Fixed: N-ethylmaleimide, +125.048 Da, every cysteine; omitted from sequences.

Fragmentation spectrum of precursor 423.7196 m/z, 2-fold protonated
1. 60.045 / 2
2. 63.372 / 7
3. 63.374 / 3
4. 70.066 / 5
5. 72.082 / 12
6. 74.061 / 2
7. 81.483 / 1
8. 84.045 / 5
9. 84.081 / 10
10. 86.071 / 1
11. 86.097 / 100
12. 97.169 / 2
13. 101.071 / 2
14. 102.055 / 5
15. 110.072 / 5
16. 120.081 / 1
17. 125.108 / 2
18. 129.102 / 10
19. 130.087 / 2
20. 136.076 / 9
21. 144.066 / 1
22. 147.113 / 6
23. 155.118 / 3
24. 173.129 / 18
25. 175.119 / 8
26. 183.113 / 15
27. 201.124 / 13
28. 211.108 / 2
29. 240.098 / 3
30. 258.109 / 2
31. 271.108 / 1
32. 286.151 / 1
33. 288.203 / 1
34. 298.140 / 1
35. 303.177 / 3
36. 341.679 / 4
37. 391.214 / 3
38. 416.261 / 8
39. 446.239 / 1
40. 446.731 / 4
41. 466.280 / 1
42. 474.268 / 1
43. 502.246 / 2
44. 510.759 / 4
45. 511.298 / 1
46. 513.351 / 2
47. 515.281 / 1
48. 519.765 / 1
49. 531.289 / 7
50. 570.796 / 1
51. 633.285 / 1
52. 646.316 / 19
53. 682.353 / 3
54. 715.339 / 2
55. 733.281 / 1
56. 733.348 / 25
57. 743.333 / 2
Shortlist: {"LSDDLQR": 0.99}
PTMs: none; Chemical formula: C34H59N11O14; Monoisotopic mass: 845.4243 Da; Backbone bonds with an ion: 6 of 6; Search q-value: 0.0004
Annotation: 86.097 = immonium L/I | 733.348 = y6 | 646.316 = y5 | 173.129 = a2 | 183.113 = b2-H2O | 201.124 = b2 | 175.119 = y1 | 416.261 = y3 | 531.289 = y4 | 84.045 = immonium Q-NH3 | 303.177 = y2 | 60.045 = immonium S | 715.339 = y6-H2O | 101.071 = immonium Q | 286.151 = y2-NH3 | 298.140 = b3-H2O

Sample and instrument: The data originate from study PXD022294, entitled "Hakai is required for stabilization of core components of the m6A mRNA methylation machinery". Sample origin: Drosophila melanogaster. The sample: strain: S2R+; material: cells; genotype: control knockdown (lacZ dsRNA). Peptides were generated by digestion with trypsin. Spectra were acquired by HCD fragmentation; the instrument was Q Exactive Plus.